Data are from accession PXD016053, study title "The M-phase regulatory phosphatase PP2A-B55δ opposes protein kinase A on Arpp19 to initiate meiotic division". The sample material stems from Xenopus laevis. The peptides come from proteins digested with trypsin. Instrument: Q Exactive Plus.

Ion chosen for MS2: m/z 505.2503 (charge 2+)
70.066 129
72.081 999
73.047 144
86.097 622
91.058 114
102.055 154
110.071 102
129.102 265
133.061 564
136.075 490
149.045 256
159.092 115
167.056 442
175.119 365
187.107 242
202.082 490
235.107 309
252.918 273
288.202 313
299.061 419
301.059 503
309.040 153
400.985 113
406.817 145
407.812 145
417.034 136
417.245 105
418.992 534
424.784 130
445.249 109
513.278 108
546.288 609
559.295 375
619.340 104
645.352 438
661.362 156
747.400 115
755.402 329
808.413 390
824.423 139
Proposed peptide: SNYVEELR
Reliability: 0.99
Calculated monoisotopic mass: 1008.4876 Da
Intensity explained: 43%
Neutral mass: 1008.486 Da
Order not shown by the fragments: S1-N2
Marked peaks:
  72.08 imm. V
  86.10 imm. L/I
  102.06 imm. E
  136.08 imm. Y
  175.12 y1
  202.08 b2
  288.20 y2
  417.25 y3
  546.29 y4
  645.35 y5
  808.41 y6